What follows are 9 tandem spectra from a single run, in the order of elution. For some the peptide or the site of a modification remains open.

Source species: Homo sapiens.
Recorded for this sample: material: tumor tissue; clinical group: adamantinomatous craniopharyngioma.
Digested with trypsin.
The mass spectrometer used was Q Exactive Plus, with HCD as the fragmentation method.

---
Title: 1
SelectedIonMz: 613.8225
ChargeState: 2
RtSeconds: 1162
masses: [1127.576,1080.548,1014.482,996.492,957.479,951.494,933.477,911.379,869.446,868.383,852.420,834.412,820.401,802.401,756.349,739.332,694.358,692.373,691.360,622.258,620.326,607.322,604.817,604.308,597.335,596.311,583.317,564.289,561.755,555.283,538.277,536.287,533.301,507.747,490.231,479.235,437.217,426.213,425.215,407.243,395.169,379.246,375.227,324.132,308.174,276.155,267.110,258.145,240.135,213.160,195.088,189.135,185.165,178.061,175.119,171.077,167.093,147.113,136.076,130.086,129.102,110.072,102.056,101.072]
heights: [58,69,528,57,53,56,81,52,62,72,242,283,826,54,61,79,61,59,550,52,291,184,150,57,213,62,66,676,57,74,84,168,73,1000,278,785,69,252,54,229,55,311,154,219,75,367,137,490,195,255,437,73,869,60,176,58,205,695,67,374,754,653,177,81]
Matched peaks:
immonium E	102.056
immonium H	110.072
y1-H2O	129.102
y1-NH3	130.086
y1	147.113
GH-CO internal	167.093
a2	185.165
GH internal	195.088
b2	213.160
y2-H2O	258.145
HE internal	267.110
y2	276.155
LGH internal	308.174
GHE internal	324.132
y3	375.227
a4	379.246
GHEA internal	395.169
b4	407.243
LGHE internal	437.217
y9++	479.235
y10++	507.747
y5	533.301
b5	536.287
y11-H2O++	555.283
y11++	564.289
p-H2O++	604.817
b6	607.322
y6	620.326
y7	691.360
b7	694.358
y8-H2O	802.401
y8	820.401
b9-H2O	834.412
b9	852.420
b10-H2O	933.477
b10	951.494
y9	957.479
y10-H2O	996.492
y10	1014.482
b11	1080.548
y11	1127.576
Proposed peptide: VLGHEASGTVEK [99%]
Modifications: none; Theoretical neutral mass: 1225.6303 Da; Mass error: +0.1 ppm; Organism: Homo sapiens

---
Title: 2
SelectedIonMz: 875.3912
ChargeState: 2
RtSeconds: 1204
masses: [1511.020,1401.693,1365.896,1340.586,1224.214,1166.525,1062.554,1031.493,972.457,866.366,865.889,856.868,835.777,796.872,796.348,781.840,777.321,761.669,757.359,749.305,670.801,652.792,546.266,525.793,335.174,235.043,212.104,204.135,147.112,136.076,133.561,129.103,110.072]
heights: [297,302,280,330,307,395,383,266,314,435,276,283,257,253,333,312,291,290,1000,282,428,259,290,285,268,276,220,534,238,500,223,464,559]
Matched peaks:
immonium H	110.072
y1-H2O	129.103
immonium Y	136.076
y1	147.112
y2	204.135
y3	335.174
y5	546.266
y14++	670.801
y8	757.359
b8	777.321
p-H2O++	865.889
p-NH3++	866.366
y10	972.457
y12	1166.525
y14	1340.586
Proposed peptide: SASYSSGHSQGPGPNMGK selected as M+1 [90%]
Modifications: none; Theoretical neutral mass: 1747.7584 Da; Organism: Homo sapiens

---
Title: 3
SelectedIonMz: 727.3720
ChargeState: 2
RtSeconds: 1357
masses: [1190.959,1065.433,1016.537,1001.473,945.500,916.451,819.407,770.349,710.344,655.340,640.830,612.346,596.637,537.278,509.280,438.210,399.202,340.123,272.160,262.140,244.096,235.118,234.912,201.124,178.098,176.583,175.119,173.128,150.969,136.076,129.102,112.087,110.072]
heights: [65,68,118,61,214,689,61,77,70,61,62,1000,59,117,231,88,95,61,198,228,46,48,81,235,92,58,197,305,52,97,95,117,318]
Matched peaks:
immonium H	110.072
y1-H2O	129.102
immonium Y	136.076
a2	173.128
b2	201.124
HP internal	235.118
y2	262.140
b3	272.160
SHD internal	340.123
y3	399.202
a6	509.280
b6	537.278
y7	819.407
y8	916.451
Proposed peptide: SLAAGHPGYISHDK selected as M+1 [85%]
Modifications: none; Theoretical neutral mass: 1451.7157 Da; Organism: Homo sapiens

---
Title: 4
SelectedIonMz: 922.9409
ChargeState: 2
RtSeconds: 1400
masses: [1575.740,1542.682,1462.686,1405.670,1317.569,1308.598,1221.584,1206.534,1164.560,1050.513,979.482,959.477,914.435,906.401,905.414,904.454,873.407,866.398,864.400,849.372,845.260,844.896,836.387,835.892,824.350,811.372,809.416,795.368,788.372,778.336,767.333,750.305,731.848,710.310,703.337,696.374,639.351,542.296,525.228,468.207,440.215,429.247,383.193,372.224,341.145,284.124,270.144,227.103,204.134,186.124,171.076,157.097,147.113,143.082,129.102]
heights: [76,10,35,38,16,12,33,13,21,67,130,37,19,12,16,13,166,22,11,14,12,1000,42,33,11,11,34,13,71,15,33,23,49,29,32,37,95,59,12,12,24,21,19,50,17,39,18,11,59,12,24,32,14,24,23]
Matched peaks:
a2	129.102
GP[Oxidation]-CO internal	143.082
y1	147.113
b2	157.097
GP[Oxidation] internal	171.076
y2-H2O	186.124
y2	204.134
P[Oxidation]P[Oxidation] internal	227.103
b3	270.144
GP[Oxidation]P[Oxidation] internal	284.124
GP[Oxidation]P[Oxidation]G internal	341.145
y4	372.224
b4	383.193
y5	429.247
b5	440.215
P[Oxidation]P[Oxidation]GPS internal	468.207
P[Oxidation]P[Oxidation]GPSG internal	525.228
y6	542.296
y7	639.351
y8	696.374
y16++	703.337
y17++	731.848
b9-NH3	778.336
y18++	788.372
b9	795.368
y9	809.416
y19-H2O++	835.892
y19-NH3++	836.387
y19++	844.896
b10-NH3	849.372
y20-H2O++	864.400
b10	866.398
y20++	873.407
b11-H2O	905.414
b11-NH3	906.401
p-NH3++	914.435
y11	979.482
y12	1050.513
y13	1164.560
b14	1206.534
y14	1221.584
y16	1405.670
y17	1462.686
y18	1575.740
Proposed peptide: VGP[Oxidation]P[Oxidation]GPSGNAGP[Oxidation]P[Oxidation]GPP[Oxidation]GPAGK [75%]

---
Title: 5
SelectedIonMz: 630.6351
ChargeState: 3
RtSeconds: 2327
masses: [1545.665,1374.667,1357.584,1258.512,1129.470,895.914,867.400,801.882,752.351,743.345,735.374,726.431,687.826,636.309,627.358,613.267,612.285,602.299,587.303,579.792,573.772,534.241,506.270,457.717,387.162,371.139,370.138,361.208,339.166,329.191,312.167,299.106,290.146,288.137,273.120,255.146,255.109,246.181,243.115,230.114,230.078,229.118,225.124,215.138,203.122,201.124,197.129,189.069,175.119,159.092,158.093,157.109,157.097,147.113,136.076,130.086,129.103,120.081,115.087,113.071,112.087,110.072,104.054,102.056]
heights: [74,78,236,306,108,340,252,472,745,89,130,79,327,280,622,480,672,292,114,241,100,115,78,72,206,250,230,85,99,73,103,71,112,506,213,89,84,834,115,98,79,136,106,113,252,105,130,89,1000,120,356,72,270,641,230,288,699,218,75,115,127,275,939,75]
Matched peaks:
immonium E	102.056
immonium M	104.054
immonium R-NH3	112.087
a2	129.103
y1-NH3	130.086
y1	147.113
b2	157.097
GM internal	189.069
PV internal	197.129
VE-CO internal	201.124
VE internal	229.118
y2	246.181
b3	288.137
y3	361.208
y10++	579.792
y12++	687.826
y13-H2O++	743.345
y13++	752.351
y14++	801.882
y15++	867.400
y16++	895.914
Proposed peptide: VGMVETN[Deamidated]SQDRPVDDVK [95%]
Modifications: deamidation on N7; Theoretical neutral mass: 1888.8837 Da; Mass error: -0.1 ppm; Organism: Homo sapiens

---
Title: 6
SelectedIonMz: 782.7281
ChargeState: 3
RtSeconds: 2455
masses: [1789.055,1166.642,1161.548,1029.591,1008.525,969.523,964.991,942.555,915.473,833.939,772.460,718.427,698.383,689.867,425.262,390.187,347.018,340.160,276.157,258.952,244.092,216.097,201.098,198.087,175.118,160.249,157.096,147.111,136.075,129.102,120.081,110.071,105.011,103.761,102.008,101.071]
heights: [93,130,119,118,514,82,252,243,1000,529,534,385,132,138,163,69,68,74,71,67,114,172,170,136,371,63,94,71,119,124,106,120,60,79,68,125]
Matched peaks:
immonium Q	101.071
immonium H	110.071
GV-CO internal	129.102
immonium Y	136.075
GV internal	157.096
y1	175.118
SQ-H2O internal	198.087
SQ internal	216.097
DQ internal	244.092
y3	425.262
y12-NH3++	689.867
y12++	698.383
y6	772.460
y15++	833.939
y16++	915.473
y8	942.555
y17++	964.991
y18++	1008.525
y9	1029.591
y10	1166.642
Proposed peptide: GGSQSVYGVDQTHSGLPLHHIR selected as M+1 [95%]
Modifications: none; Theoretical neutral mass: 2344.1672 Da; Organism: Homo sapiens

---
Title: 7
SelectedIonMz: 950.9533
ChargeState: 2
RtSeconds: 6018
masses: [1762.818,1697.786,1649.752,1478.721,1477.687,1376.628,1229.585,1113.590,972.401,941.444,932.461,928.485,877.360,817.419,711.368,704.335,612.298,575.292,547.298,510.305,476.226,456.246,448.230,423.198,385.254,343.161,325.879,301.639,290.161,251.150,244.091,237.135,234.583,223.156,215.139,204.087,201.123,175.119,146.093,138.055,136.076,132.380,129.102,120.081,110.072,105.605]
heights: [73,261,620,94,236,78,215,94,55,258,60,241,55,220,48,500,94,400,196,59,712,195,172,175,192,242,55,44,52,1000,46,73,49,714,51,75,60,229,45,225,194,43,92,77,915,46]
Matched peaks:
immonium H	110.072
immonium F	120.081
y1	175.119
a2	223.156
b2	251.150
b3-H2O	290.161
y3	385.254
b4	423.198
y7	928.485
p-H2O++	941.444
b9	972.401
y10	1229.585
y12	1477.687
y14	1649.752
y15	1762.818
Proposed peptide: HLGDTFGEDWQQTPLR selected as M+1 [90%]
Modifications: none; Theoretical neutral mass: 1898.8911 Da; Organism: Homo sapiens

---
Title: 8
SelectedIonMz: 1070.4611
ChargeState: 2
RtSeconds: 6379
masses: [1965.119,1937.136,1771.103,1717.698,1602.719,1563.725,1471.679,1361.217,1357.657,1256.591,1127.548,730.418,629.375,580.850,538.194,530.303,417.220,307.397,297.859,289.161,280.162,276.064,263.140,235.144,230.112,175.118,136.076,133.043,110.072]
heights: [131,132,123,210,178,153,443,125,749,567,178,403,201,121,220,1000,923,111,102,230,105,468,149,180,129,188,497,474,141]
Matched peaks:
immonium C(cam)	133.043
immonium Y	136.076
y1	175.118
a2	235.144
b2	263.140
C[Carbamidomethyl]D internal	276.064
y2	289.161
y3	417.220
y4	530.303
b4	538.194
y5	629.375
y6	730.418
y10	1127.548
y11	1256.591
y12	1357.657
y13	1471.679
y14	1602.719
Proposed peptide: VYC[Carbamidomethyl]DMNTEN[Ammonia-loss]GGWTVIQNR [70%]

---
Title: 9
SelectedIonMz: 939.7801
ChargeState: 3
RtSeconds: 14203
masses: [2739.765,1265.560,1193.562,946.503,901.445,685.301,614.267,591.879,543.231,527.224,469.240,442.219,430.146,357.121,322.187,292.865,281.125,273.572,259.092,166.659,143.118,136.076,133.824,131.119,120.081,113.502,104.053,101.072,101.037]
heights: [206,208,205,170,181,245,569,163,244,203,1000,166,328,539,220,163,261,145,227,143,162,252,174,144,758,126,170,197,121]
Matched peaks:
immonium F	120.081
y2	322.187
b8-H2O++	442.219
b8	901.445
y8	946.503
y10	1193.562
Proposed peptide: HSTSDFLIGPC[Carbamidomethyl]FFLSC[Carbamidomethyl]PIGIEDFR selected as M+2 [60%]